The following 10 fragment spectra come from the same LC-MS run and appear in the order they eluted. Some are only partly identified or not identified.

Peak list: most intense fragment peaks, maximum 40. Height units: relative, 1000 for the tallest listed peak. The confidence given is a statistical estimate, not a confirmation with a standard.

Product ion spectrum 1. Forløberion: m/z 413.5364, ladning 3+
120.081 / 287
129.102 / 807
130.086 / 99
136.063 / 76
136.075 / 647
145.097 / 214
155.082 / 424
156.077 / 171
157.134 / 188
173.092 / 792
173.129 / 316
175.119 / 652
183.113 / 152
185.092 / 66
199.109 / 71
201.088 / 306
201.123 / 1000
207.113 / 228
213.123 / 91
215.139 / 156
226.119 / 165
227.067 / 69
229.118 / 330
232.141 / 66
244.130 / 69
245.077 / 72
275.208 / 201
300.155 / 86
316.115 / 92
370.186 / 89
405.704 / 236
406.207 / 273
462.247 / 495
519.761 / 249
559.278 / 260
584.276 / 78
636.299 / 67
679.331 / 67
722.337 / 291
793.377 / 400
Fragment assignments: 136.075 (imm Y); 173.092 (a(2)); 175.119 (y(1)); 201.088 (b(2)); 201.123 (internal-DI-CO); 227.067 (internal-ED-H2O); 229.118 (internal-DI); 245.077 (internal-ED); 300.155 (internal-DIA); 316.115 (b(3)); 370.186 (y(5) 2+); 405.704 (y(6) 2+); 462.247 (y(7) 2+); 519.761 (y(8) 2+); 559.278 (y(4)-NH3); 584.276 (y(9) 2+); 722.337 (y(5)-NH3); 793.377 (y(6)-NH3)
Possible identities:
  AEDIAYNMRR (confident, 99%)

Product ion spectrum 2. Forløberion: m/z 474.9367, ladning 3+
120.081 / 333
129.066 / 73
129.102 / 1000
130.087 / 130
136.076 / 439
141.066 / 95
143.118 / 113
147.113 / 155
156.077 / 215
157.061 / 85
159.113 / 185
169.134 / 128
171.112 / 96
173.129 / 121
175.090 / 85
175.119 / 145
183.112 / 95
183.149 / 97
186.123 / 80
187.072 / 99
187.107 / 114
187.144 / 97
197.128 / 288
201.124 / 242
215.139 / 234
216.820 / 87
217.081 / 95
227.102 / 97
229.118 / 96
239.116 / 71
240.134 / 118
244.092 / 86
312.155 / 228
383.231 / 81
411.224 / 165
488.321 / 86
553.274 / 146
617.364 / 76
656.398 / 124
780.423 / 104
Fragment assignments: 129.102 (y(1)-H2O); 130.087 (y(1)-NH3); 147.113 (y(1)); 159.113 (a(2)); 173.129 (y(3) 2+); 187.107 (b(2)); 553.274 (b(6)); 656.398 (y(6))
Possible identities:
  SVTHGALTPVDVVK (fairly confident, 90%)

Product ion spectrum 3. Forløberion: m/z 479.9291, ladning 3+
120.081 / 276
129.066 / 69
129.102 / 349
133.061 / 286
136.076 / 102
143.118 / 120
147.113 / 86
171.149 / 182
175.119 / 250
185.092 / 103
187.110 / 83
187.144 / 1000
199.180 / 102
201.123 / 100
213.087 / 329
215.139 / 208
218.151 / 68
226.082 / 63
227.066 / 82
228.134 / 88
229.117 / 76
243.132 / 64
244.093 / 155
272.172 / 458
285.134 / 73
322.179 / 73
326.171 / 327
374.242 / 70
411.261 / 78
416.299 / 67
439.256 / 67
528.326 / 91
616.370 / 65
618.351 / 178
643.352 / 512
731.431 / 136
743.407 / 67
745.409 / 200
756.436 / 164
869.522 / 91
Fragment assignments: 175.119 (y(1)); 226.082 (b(2)-H2O); 227.066 (b(2)-NH3); 244.093 (b(2)); 322.179 (y(5) 2+); 643.352 (y(5)); 756.436 (y(6)); 869.522 (y(7))
Possible identities:
  DQPDLLLPENKR (fairly confident, 90%)

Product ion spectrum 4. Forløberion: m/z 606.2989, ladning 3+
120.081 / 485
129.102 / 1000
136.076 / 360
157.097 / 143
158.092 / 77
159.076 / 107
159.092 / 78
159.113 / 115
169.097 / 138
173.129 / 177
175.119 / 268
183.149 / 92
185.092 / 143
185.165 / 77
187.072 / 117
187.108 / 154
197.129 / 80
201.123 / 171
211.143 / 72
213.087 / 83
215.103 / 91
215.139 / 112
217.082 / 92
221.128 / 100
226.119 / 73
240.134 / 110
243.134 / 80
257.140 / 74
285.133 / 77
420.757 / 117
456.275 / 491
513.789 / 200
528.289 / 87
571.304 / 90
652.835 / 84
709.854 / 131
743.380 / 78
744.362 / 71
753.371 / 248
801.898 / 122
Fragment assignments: 136.076 (imm Y); 158.092 (y(1)-NH3); 175.119 (y(1)); 187.108 (a(2)); 215.103 (b(2)); 420.757 (y(7) 2+); 456.275 (y(8) 2+); 513.789 (y(9) 2+); 571.304 (y(10) 2+); 652.835 (y(11) 2+); 709.854 (y(12) 2+); 744.362 (y(13)-H2O 2+); 753.371 (y(13) 2+); 801.898 (y(14) 2+)
Possible identities:
  VDPSNYDDAPLEGIRR (confident, 99%)

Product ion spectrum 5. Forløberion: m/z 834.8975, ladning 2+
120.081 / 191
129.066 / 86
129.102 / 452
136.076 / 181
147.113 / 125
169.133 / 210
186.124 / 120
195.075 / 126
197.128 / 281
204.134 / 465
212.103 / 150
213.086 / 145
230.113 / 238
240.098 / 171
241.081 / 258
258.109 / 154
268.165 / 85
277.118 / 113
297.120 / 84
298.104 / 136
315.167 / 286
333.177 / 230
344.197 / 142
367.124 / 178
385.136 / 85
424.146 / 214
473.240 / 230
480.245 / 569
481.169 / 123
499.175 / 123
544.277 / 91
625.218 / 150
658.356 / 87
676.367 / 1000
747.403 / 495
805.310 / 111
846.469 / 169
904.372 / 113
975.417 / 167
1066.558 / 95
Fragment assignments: 120.081 (imm F); 129.102 (y(1)-H2O); 136.076 (imm Y); 147.113 (y(1)); 169.133 (internal-PV-CO); 186.124 (y(2)-H2O); 197.128 (internal-PV); 204.134 (y(2)); 230.113 (a(2)); 240.098 (b(2)-H2O); 241.081 (b(2)-NH3); 258.109 (b(2)); 268.165 (internal-VAP); 277.118 (internal-FE); 297.120 (b(3)-H2O); 298.104 (b(3)-NH3); 315.167 (y(3)-H2O); 333.177 (y(3)); 344.197 (internal-PVF); 385.136 (b(4)-NH3); 473.240 (internal-PVFE); 480.245 (y(4)); 499.175 (b(6)-NH3); 658.356 (y(6)-H2O); 676.367 (y(6)); 747.403 (y(7)); 805.310 (b(9)-H2O); 846.469 (y(8)); 904.372 (b(10)-H2O); 975.417 (b(11)-H2O); 1066.558 (y(10))
Possible identities:
  QEGSGGSGYVAPVFEGK (confident, 99%)

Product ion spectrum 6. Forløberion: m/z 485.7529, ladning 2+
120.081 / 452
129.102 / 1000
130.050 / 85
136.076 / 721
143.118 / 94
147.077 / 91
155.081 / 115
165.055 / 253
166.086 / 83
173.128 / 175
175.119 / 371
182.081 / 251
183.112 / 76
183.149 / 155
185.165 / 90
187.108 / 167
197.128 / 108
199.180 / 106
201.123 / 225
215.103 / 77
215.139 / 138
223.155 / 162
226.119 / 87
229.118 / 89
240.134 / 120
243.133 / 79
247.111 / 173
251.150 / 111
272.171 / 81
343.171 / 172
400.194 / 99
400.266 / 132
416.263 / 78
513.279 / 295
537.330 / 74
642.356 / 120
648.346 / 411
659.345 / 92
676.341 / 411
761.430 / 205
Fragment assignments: 136.076 (imm Y); 182.081 (y(1)); 343.171 (b(3)); 400.194 (b(4)); 513.279 (b(5)); 648.346 (a(6)); 676.341 (b(6))
Possible identities:
  RADGIYLY (confident, 98%)

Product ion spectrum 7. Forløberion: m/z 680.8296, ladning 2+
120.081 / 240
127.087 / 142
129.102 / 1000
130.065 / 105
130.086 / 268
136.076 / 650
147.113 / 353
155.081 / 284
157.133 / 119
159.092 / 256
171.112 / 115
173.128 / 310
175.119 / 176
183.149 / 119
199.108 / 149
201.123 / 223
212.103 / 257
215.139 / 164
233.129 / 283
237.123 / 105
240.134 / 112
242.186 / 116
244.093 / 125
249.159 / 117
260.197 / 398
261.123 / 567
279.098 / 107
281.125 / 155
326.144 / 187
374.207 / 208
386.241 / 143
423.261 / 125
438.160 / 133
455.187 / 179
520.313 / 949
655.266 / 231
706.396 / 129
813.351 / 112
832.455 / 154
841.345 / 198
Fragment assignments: 127.087 (a(2)); 129.102 (y(1)-H2O); 130.086 (y(1)-NH3); 136.076 (imm Y); 147.113 (y(1)); 155.081 (b(2)); 159.092 (imm W); 212.103 (b(3)); 233.129 (internal-PY-CO); 242.186 (y(2)-H2O); 244.093 (internal-NE); 260.197 (y(2)); 261.123 (internal-PY); 326.144 (b(4)); 374.207 (internal-PYI); 423.261 (y(3)); 438.160 (b(5)-NH3); 455.187 (b(5)); 520.313 (y(4)); 655.266 (b(7)); 706.396 (y(5)); 813.351 (a(8)); 841.345 (b(8))
Possible identities:
  PGGNEEAWPYIK (confident, 99%)

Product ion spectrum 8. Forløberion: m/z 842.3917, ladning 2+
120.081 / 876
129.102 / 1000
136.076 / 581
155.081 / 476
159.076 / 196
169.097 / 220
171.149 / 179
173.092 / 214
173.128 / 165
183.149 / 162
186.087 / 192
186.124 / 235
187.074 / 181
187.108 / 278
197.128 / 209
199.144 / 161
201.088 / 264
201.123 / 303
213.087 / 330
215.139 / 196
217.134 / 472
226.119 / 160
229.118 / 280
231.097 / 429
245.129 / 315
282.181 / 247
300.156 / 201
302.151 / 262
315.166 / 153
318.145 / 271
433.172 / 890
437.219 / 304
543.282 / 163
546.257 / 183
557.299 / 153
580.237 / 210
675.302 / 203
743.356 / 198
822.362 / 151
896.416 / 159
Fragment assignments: 120.081 (imm F); 136.076 (imm Y); 217.134 (a(2)); 231.097 (y(2)-H2O); 245.129 (b(2)); 300.156 (internal-IEG); 302.151 (b(3)); 315.166 (internal-EGK); 318.145 (internal-PGY); 433.172 (internal-PGYD); 546.257 (internal-PGYDI); 580.237 (b(5)); 675.302 (b(6)-H2O); 822.362 (b(7))
Possible identities:
  FPGYDIEGKELDAET (doubtful, 35%)
  none of these (leaning, 65%)

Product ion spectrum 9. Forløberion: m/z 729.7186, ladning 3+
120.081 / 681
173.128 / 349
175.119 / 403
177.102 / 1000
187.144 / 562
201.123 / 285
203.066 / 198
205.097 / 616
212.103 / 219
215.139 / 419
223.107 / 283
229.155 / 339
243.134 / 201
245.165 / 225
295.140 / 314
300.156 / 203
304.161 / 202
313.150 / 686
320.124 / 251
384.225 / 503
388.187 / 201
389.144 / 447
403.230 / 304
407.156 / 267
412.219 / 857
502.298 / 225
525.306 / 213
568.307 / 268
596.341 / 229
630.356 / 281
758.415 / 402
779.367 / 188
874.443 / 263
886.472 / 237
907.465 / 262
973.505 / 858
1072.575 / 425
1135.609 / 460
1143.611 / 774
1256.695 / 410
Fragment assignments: 120.081 (imm F); 173.128 (internal-SI-CO); 175.119 (y(1)); 177.102 (a(2)); 201.123 (internal-SI); 203.066 (internal-DS); 205.097 (b(2)); 295.140 (internal-PTN-H2O); 304.161 (y(2)); 313.150 (internal-PTN); 320.124 (b(3)); 389.144 (b(4)-H2O); 403.230 (y(3)); 407.156 (b(4)); 412.219 (internal-PTNV); 502.298 (y(4)); 525.306 (internal-PTNVI); 596.341 (internal-PTNVIA); 630.356 (y(5)); 758.415 (y(6)); 886.472 (y(7)); 973.505 (y(8)); 1072.575 (y(9)); 1143.611 (y(10)); 1256.695 (y(11))
Possible identities:
  GFDSIPTNVIAVSQQQVVER (confident, 99%)

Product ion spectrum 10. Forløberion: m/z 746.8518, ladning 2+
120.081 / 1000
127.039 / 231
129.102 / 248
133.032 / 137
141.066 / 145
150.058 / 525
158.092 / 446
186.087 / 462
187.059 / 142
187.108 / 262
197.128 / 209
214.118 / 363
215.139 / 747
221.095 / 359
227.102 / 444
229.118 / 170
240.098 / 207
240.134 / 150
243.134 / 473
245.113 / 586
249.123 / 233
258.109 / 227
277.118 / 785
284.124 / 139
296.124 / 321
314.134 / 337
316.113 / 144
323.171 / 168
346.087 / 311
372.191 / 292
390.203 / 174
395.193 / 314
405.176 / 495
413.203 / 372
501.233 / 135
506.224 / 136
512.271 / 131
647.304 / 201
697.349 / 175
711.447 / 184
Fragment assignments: 120.081 (imm F); 150.058 (y(1)); 215.139 (a(2)); 221.095 (y(2)); 243.134 (b(2)); 296.124 (internal-PES-H2O); 314.134 (internal-PES); 372.191 (b(3)-H2O); 390.203 (b(3)); 405.176 (internal-FEQ); 413.203 (internal-PESV); 501.233 (b(4)-H2O); 512.271 (internal-PESVV); 647.304 (b(5))
Possible identities:
  EIFEQPESVVNAM (leaning, 80%)
  none of these (doubtful, 20%)

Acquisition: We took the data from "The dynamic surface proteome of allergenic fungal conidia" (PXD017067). The study profiles surface-exposed and secreted proteins of allergenic fungal conidia by trypsin shaving, comparing the Aspergillus fumigatus surface proteome across growth temperatures and germination stages, and extends the comparison to Alternaria alternata, Penicillium rubens and Cladosporium herbarum. The sample: organism: Alternaria alternata; material: resting conidia. Peptides were produced with trypsin as the protease. The spectra were recorded on Q Exactive.